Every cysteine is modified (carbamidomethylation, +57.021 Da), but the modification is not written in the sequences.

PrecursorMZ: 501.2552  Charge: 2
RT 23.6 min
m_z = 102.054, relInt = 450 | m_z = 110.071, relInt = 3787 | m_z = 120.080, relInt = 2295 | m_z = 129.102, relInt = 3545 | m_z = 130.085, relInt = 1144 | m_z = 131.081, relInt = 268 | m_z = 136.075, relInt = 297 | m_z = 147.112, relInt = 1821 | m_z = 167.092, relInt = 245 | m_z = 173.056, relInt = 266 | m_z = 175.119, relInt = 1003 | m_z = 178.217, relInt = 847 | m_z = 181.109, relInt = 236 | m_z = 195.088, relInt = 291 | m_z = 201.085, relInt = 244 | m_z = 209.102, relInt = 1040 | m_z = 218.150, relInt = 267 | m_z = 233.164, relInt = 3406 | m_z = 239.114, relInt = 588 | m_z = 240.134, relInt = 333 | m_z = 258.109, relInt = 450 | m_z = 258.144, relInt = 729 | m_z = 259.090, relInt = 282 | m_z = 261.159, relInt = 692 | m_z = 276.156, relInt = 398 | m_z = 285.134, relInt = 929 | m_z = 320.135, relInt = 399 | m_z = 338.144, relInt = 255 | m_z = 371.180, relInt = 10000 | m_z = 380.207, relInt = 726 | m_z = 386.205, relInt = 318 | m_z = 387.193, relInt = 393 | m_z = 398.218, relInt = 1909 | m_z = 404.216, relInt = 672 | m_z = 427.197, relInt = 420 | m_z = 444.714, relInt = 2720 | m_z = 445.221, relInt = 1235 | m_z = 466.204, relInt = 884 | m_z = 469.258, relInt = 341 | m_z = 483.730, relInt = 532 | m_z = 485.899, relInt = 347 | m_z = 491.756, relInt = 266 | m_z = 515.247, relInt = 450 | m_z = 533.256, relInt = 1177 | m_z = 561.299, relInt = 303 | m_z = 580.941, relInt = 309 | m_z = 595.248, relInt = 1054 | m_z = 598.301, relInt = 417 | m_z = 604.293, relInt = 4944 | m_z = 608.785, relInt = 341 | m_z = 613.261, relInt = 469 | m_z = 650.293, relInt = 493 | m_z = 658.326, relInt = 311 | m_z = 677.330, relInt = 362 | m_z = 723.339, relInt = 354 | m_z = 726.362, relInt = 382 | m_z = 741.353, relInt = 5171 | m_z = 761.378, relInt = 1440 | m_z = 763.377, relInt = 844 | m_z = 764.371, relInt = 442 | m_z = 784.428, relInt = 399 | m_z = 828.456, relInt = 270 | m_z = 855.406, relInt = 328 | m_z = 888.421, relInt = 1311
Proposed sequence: LFHAEQEK, probability 99%
Elemental formula: C45H68N12O14
Share of listed intensity explained: 79%
Backbone bonds with an ion: 7 of 7
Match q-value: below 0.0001
Measured neutral mass: 1000.496 Da
Marked peaks:
147.112,y1
276.156,y2
404.216,y3
533.256,y4
604.293,y5
741.353,y6
371.180,y6++
888.421,y7
444.714,y7++
261.159,b2
398.218,b3
469.258,b4
598.301,b5
726.362,b6
855.406,b7
129.102,y1-H2O
130.085,y1-NH3
258.144,y2-H2O
386.205,y3-H2O
387.193,y3-NH3
515.247,y4-H2O
723.339,y6-H2O
380.207,b3-H2O
233.164,a2
181.109,internal HA-CO
209.102,internal HA
258.109,internal EQ
285.134,internal FH
320.135,internal HAE-H2O
338.144,internal HAE
466.204,internal HAEQ
102.054,Imm-E
110.071,Imm-H
120.080,Imm-F

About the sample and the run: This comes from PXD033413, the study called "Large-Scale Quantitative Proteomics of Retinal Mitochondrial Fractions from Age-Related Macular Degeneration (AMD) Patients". Organism(s): Homo sapiens. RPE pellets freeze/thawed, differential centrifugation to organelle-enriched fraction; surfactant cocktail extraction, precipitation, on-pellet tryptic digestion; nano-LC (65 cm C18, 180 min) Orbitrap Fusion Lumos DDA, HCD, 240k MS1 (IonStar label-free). Recorded for this sample: material: retinal pigment epithelium, organelle-enriched fraction; clinical group: no AMD (Minnesota Grading System stage 1). Cleavage enzyme: trypsin. Run on Orbitrap Fusion Lumos.